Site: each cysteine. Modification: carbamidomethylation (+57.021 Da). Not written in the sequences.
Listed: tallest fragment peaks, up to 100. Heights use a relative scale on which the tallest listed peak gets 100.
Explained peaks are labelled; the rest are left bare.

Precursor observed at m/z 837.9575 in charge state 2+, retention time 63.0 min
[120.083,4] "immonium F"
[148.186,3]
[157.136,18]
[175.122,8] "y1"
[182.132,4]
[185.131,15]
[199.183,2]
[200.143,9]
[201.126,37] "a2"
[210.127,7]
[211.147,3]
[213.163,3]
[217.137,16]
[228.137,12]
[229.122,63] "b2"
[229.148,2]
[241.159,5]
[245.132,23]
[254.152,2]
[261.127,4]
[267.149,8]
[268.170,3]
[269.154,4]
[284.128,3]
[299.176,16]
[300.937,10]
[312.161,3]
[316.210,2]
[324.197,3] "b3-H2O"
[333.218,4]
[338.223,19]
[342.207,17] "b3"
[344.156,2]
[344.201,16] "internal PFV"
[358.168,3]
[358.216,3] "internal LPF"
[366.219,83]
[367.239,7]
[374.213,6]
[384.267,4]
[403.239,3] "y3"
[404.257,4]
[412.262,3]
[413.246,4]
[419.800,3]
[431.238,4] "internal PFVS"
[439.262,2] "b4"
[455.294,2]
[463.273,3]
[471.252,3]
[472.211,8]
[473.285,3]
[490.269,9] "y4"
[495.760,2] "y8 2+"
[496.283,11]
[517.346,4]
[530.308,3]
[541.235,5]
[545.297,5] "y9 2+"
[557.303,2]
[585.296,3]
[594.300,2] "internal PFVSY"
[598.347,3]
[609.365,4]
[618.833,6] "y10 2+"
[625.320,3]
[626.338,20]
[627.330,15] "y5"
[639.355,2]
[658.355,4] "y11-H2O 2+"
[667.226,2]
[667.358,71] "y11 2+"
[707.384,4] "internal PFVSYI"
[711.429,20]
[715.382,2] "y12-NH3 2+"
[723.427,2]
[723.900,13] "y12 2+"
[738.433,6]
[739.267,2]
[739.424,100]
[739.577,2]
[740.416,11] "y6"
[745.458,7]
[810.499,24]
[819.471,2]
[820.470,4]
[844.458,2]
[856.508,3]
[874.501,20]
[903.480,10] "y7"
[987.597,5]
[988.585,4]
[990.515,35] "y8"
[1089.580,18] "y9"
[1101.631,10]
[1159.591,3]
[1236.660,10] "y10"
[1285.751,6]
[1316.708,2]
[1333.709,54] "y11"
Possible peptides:
* DILPFVSYIHSLDR 0.99
Modified residues: none
Precursor error: +13.6 ppm
Share of listed intensity explained: 41%
Bond coverage: 11 of 13
Protein: Pyridoxal phosphate homeostasis protein (BTBSAS_30107, A0A1D2LWJ8)
Location: 87-100
Order not shown by the fragments: D1-I2, L12-D13

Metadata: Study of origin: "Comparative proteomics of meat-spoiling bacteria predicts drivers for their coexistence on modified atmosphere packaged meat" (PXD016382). Cells lysed in 8 M urea by bead beating, reduced (DTT), alkylated (chloroacetamide), trypsin digested, desalted; nanoLC C18 50 min gradient on Q Exactive HF-X, DDA, HCD, positive mode, label-free quantification. Sample conditions: material: bacterial cells; medium: meat simulation medium; time: exponential growth phase. Proteins were proteolysed with trypsin. Instrument used: Q Exactive HF-X. Fragmentation used: HCD.